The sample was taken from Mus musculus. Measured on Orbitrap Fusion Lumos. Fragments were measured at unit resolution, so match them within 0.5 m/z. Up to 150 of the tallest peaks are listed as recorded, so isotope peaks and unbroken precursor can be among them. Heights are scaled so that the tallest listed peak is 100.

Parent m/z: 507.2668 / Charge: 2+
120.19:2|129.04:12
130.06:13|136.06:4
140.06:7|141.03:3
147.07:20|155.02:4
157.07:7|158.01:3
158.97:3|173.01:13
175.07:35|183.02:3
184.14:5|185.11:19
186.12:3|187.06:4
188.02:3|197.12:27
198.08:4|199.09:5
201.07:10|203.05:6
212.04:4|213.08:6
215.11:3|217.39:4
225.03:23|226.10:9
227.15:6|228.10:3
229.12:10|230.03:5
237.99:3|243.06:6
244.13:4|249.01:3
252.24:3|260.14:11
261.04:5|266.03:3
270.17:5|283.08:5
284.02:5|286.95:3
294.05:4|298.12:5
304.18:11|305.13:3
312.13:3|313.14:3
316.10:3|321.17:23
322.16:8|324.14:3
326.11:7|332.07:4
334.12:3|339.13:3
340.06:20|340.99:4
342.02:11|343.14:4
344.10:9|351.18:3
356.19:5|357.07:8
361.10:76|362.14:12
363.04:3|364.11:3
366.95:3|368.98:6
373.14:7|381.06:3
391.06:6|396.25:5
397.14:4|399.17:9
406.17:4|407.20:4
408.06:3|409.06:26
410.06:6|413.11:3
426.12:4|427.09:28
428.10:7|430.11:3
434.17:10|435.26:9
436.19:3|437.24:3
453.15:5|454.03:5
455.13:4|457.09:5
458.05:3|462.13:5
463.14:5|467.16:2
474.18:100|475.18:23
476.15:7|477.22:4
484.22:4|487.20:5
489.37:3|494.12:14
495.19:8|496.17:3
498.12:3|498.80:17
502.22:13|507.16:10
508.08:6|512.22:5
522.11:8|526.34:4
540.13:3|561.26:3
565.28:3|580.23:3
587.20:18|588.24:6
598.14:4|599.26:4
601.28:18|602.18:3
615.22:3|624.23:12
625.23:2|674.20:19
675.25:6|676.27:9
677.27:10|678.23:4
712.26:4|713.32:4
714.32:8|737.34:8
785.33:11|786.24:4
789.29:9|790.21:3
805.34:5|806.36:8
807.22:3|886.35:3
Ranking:
  [-17.0265]-QLDSIIGER	secure
Modified residues: ammonia loss on the N-terminus
Error: +0.1 ppm
Cleavages seen: 7 of 8
Neutral mass: 1012.519 Da
Residues the ladder does not order: Q1-L2
Peak assignments: y1+ at 175.07, y2+ at 304.18, y3+ at 361.10, y4+ at 474.18, y5+ at 587.20, y6+ at 674.20, y7+ at 789.29, b2+ at 225.03, b3+ at 340.06, b4+ at 427.09, b5+ at 540.13, y3-NH3+ at 344.10, b4-H2O+ at 409.06, a2+ at 197.12, y3+ M+1 at 362.14, b4+ M+1 at 428.10, y4+ M+1 at 475.18, y5+ M+1 at 588.24, y6+ M+1 at 675.25, y7+ M+1 at 790.21